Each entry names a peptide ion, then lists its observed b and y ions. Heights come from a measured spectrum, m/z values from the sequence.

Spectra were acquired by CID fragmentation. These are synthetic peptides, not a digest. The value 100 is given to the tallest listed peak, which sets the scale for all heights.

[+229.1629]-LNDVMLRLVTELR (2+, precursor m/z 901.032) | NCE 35
288.203; 47 [y2]
343.254; 9 [b1]
417.246; 2 [y3]
443.777; 2 [y7^2+]
457.297; 9 [b2]
500.319; 7 [y8^2+]
518.293; 4 [y4]
536.313; 2 [b7^2+]
572.324; 100 [b3]
592.855; 7 [b8^2+]
615.374; 58 [y10^2+]
617.362; 7 [y5]
642.389; 4 [b9^2+]
671.393; 11 [b4]
672.887; 13 [y11^2+]
692.913; 4 [b10^2+]
729.909; 11 [y12^2+]
730.446; 9 [y6]
757.434; 53 [b11^2+]
802.433; 13 [b5]
813.976; 33 [b12^2+]
886.547; 11 [y7]
915.517; 7 [b6]
999.631; 2 [y8]
1071.618; 9 [b7]
1130.671; 2 [y9]
1229.740; 53 [y10]
1283.771; 4 [b9]
1344.767; 4 [y11]
1384.818; 4 [b10]
1458.810; 4 [y12]
1513.861; 93 [b11]
1626.945; 29 [b12]

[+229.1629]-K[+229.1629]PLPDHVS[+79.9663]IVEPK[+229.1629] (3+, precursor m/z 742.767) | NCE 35
294.218; 1 [b1^2+]
342.744; 1 [b2^2+]
376.276; 9 [y1]
399.286; 5 [b3^2+]
473.328; 65 [y2]
491.265; 1 [y6^2+]
505.326; 100 [b5^2+]
573.855; 42 [b6^2+]
587.428; 21 [b1]
602.371; 21 [y3]
609.328; 14 [y8^2+]
623.390; 52 [b7^2+]
666.842; 12 [y9^2+]
684.481; 4 [b2]
701.440; 32 [y4]
715.368; 14 [y10^2+]
771.910; 14 [y11^2+]
797.565; 9 [b3]
812.965; 12 [b10^2+]
814.524; 17 [y5]
820.437; 7 [y12^2+]
877.486; 33 [b11^2+]
981.522; 7 [y6]
1009.645; 15 [b5]
1080.590; 1 [y7]
1146.703; 3 [b6]
1217.649; 4 [y8]
1332.676; 1 [y9]

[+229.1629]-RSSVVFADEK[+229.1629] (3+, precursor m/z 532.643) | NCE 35
280.671; 5 [b3^2+]
310.676; 2 [y3^2+]
330.206; 9 [b4^2+]
346.195; 2 [y4^2+]
376.276; 33 [y1]
379.740; 24 [b5^2+]
386.271; 2 [b1]
419.729; 3 [y5^2+]
453.274; 34 [b6^2+]
469.263; 2 [y6^2+]
473.303; 56 [b2]
488.793; 54 [b7^2+]
505.318; 66 [y2]
518.797; 24 [y7^2+]
546.306; 100 [b8^2+]
560.335; 4 [b3]
562.313; 5 [y8^2+]
605.829; 7 [y9^2+]
610.827; 23 [b9^2+]
620.345; 50 [y3]
659.404; 25 [b4]
691.382; 35 [y4]
758.472; 17 [b5]
838.451; 14 [y5]
905.541; 10 [b6]
937.519; 3 [y6]
976.578; 2 [b7]
1091.605; 2 [b8]

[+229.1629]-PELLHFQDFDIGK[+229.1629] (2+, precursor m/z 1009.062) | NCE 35
327.223; 4 [b1]
376.276; 14 [y1]
433.297; 32 [y2]
456.266; 59 [b2]
462.255; 3 [y6^2+]
526.285; 3 [y7^2+]
546.381; 100 [y3]
547.813; 30 [b7^2+]
569.350; 70 [b3]
605.327; 3 [b8^2+]
661.408; 17 [y4]
668.348; 4 [y9^2+]
678.861; 1 [b9^2+]
682.434; 87 [b4]
724.890; 1 [y10^2+]
736.375; 16 [b10^2+]
781.432; 3 [y11^2+]
792.917; 17 [b11^2+]
808.477; 93 [y5]
819.493; 65 [b5]
821.427; 10 [b12^2+]
845.954; 1 [y12^2+]
923.504; 35 [y6]
966.561; 36 [b6]
1051.562; 23 [y7]
1094.620; 17 [b7]
1198.631; 67 [y8]
1209.646; 75 [b8]
1335.689; 74 [y9]
1356.715; 9 [b9]
1448.774; 22 [y10]
1471.742; 59 [b10]
1561.858; 9 [y11]
1584.826; 13 [b11]
1641.847; 6 [b12]

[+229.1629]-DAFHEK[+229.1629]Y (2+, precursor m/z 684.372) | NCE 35
345.197; 45 [b1]
403.224; 4 [y4^2+]
415.206; 3 [b5^2+]
416.234; 32 [b2]
476.758; 2 [y5^2+]
512.277; 8 [y6^2+]
539.339; 69 [y2]
563.303; 50 [b3]
593.835; 100 [b6^2+]
668.382; 41 [y3]
700.362; 29 [b4]
805.441; 63 [y4]
829.404; 46 [b5]
952.509; 32 [y5]
1023.546; 51 [y6]

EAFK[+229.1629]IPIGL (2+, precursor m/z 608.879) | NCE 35
302.207; 1 [y3]
348.155; 1 [b3]
353.210; 1 [b4^2+]
399.260; 91 [y4]
409.752; 3 [b5^2+]
458.279; 16 [b6^2+]
508.839; 19 [y7^2+]
512.344; 10 [y5]
514.821; 40 [b7^2+]
543.331; 39 [b8^2+]
544.357; 17 [y8^2+]
705.413; 9 [b4]
818.497; 100 [b5]
869.602; 3 [y6]
1028.634; 1 [b7]

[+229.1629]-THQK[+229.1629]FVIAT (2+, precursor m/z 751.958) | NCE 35
331.218; 3 [b1]
468.277; 3 [b2]
477.300; 9 [b4^2+]
550.324; 2 [y5]
550.834; 33 [b5^2+]
586.853; 20 [y8^2+]
596.335; 3 [b3]
600.369; 100 [b6^2+]
656.911; 94 [b7^2+]
692.429; 97 [b8^2+]
907.581; 4 [y6]
953.593; 1 [b4]
1035.640; 4 [y7]
1172.699; 5 [y8]
1199.730; 1 [b6]